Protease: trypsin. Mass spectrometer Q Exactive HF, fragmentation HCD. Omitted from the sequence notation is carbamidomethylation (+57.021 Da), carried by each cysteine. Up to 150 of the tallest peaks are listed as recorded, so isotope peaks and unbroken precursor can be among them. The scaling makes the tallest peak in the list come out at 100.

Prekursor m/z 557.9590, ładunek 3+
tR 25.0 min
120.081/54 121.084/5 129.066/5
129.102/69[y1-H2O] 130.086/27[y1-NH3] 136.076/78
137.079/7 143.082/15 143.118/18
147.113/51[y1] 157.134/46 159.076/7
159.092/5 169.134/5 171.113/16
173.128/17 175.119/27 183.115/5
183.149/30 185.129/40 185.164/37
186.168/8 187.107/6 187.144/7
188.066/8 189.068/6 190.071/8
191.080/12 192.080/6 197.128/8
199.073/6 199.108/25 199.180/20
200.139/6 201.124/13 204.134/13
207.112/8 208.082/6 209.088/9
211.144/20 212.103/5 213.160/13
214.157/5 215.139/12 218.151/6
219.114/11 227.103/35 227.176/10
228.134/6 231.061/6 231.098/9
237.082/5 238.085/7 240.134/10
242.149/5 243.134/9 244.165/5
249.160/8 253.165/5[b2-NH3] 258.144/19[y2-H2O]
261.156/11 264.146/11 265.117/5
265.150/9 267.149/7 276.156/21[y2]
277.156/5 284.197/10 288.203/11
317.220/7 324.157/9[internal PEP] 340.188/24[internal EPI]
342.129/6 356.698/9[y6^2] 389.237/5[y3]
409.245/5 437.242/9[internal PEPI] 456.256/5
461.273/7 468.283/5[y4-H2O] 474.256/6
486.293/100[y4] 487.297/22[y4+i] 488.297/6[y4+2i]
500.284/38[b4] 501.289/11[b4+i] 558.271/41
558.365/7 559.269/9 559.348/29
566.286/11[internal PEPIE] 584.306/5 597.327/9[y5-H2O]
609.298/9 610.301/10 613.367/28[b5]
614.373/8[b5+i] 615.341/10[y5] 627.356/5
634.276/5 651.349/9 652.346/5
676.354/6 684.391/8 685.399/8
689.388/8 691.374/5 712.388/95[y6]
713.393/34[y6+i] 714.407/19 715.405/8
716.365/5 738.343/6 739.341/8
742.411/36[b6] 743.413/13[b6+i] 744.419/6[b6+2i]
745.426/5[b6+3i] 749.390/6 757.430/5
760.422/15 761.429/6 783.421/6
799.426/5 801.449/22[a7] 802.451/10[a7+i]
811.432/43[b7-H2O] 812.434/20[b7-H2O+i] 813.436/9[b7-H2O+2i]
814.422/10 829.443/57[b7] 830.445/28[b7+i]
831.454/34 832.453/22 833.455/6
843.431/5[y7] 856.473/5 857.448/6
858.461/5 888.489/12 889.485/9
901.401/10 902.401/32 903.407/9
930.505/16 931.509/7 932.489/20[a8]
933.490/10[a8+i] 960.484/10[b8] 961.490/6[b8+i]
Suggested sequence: LRTEIESMPEPIEK
Est. probability: 99%
Next best: none close
Modifications: none
Molecular formula: C72H122N18O25S
Precursor mass error: +0.1 ppm
Intensity explained: 41%
Backbone bonds with an ion: 10 of 13
Observed mass: 1670.855 Da
Order not fixed by the main ion series: L1-E4